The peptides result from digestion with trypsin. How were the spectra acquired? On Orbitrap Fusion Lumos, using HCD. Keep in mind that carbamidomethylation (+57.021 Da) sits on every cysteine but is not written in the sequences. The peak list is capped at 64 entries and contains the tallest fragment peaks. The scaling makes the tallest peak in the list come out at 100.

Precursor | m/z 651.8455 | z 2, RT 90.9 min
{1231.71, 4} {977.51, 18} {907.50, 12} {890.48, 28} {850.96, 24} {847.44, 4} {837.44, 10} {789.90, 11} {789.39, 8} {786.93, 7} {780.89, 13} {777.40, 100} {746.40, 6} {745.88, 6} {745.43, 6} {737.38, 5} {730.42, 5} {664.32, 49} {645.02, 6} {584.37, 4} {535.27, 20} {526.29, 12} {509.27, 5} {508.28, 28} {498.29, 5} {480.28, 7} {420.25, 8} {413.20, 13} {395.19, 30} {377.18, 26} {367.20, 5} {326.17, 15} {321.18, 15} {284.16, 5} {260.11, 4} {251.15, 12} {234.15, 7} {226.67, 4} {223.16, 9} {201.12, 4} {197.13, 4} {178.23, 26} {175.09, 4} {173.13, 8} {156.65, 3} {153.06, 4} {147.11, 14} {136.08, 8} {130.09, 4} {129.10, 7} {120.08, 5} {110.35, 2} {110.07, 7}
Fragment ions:
129.10: y(1)-H2O
130.09: y(1)-NH3
147.11: y(1)
173.13: internal-SL-CO
197.13: a(2)
201.12: internal-SL
234.15: y(2)
321.18: y(3)
326.17: b(3)
395.19: b(4)-H2O
413.20: b(4)
420.25: y(4)
498.29: a(5)
508.28: b(5)-H2O
509.27: b(5)-NH3
526.29: b(5)
535.27: y(5)
664.32: y(6)
777.40: y(7)
890.48: y(8)
977.51: y(9)
Assignment: [Gln->pyro-Glu]-QLTSLLEDVSSK (prob. 0.99)
Elemental formula: C56H95N13O22; Mass error: +3.8 ppm; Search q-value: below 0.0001